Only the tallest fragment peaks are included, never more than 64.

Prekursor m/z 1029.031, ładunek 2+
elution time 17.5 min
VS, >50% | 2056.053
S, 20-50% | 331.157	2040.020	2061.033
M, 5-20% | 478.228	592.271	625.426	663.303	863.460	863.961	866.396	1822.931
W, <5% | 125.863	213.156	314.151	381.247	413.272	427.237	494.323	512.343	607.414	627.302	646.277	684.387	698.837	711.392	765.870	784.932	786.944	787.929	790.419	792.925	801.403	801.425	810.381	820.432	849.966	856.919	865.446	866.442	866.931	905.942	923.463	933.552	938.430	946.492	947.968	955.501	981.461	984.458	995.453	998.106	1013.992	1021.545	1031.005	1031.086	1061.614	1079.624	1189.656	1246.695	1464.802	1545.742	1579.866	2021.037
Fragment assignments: y8 at 810.381, y9 at 923.463, b4 at 478.228, b11 at 1246.695, y10-CH4SO at 946.492, precursor at 2056.053
Possible identities: {"SLYNLRGNKSISM(ox)SVAGSR as its M+1 isotope": "60%"}

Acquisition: enzyme=trypsin. The mass spectrometer used was timsTOF Pro, with CID as the fragmentation method.